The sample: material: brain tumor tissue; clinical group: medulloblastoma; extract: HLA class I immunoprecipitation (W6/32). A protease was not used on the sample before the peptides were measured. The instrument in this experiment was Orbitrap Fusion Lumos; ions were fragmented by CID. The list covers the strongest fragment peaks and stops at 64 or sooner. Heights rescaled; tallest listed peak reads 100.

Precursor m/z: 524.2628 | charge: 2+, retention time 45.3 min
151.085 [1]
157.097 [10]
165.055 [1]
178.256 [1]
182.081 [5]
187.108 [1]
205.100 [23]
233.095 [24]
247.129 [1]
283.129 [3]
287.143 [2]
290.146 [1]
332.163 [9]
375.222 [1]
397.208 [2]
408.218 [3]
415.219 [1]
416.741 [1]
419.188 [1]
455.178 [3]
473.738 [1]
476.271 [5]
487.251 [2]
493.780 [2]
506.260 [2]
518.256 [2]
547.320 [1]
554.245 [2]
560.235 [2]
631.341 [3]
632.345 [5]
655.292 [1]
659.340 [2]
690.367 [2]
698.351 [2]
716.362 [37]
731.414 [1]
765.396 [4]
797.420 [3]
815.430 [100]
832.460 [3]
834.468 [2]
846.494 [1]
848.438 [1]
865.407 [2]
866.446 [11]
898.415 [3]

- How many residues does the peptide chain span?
  9 residues.

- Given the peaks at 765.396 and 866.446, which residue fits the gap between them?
  The residue mass of threonine (T) is 101.048, which matches the gap of 101.050.

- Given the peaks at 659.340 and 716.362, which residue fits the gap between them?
  Taking the difference yields 57.022, in agreement with glycine (G), residue mass 57.021.

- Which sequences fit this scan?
  TMVGKTFTY
P(correct): 99%

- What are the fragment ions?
  815.430	y7
716.362	y6
233.095	b2
205.100	a2
866.446	b8
157.097	internal VG
332.163	b3
182.081	y1
765.396	b7
797.420	y7-H2O
283.129	y2
408.218	y7^2+
659.340	y5
698.351	y6-H2O
473.738	y8^2+
848.438	b8-H2O

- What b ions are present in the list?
  b2, b3, b7 and b8.

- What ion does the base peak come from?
  m/z 815.430 represents y7, namely the last 7 residues (VGKTFTY), charge 1+.

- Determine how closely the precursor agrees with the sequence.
  Since the calculated m/z is 524.2626, the error works out to +0.4 ppm.

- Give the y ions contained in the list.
  y1, y2, y5, y6, y7 and y8.